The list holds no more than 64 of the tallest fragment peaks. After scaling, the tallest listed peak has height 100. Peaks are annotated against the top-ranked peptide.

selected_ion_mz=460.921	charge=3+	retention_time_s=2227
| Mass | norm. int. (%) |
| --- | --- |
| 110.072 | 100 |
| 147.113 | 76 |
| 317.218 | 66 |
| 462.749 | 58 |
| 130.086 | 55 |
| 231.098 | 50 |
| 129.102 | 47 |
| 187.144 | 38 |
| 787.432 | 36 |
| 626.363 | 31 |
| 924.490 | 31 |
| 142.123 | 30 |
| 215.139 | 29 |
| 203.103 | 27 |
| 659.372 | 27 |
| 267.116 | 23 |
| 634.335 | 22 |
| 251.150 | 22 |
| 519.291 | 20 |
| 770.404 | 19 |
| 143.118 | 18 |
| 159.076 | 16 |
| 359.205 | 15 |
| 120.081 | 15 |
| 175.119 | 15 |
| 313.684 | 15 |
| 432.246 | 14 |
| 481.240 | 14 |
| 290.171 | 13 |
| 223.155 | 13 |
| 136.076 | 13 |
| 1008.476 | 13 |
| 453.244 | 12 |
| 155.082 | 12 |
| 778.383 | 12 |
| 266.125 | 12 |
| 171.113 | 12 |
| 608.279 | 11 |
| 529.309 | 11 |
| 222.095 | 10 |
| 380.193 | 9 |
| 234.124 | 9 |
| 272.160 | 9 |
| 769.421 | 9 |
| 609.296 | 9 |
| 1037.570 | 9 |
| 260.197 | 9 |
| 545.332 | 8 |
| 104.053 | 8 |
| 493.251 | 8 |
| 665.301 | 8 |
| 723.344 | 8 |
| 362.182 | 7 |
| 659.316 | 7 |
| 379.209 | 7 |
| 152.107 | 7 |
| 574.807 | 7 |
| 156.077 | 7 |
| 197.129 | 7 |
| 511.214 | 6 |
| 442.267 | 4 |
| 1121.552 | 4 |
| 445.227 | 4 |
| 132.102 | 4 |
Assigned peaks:
147.113: y1+
260.197: y2+
317.218: y3+
432.246: y4+
545.332: y5+
659.372: y6+
787.432: y7+
924.490: y8+
462.749: y8++
1037.570: y9+
519.291: y9++
634.335: y11++
215.139: b2+
1121.552: b10+
129.102: y1-H2O+
130.086: y1-NH3+
769.421: y7-H2O+
770.404: y7-NH3+
574.807: y10-H2O++
197.129: b2-H2O+
187.144: a2+
143.118: internal-GL-CO
171.113: internal-GL
203.103: internal-TE-CO
223.155: internal-LH-CO
231.098: internal-TE
251.150: internal-LH
266.125: internal-HQ
362.182: internal-ELH-H2O
379.209: internal-LHQ
380.193: internal-ELH
481.240: internal-TELH
493.251: internal-LHQN
110.072: Imm-H
Top candidate: ITELHQNLDGLK
Posterior probability: 99%
PTMs: none
Calculated mass: 1379.7409 Da
Explained intensity: 71%
Bonds covered: 11 of 11
From protein: Laminin subunit alpha-2 (LAMA2, P24043)
Residues: 2055-2066
Taxon: Homo sapiens
Measured neutral mass: 1379.741 Da
Peptide ends: one end was not made by the enzyme
Order not fixed by the main ion series: none

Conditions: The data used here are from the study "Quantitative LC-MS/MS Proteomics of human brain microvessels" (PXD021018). The analysed material came from Homo sapiens. Sample details: material: brain microvessels; extract: tryptic peptides (FASP). Peptides were produced with trypsin as the protease. Instrument: Q Exactive HF; fragmentation: HCD.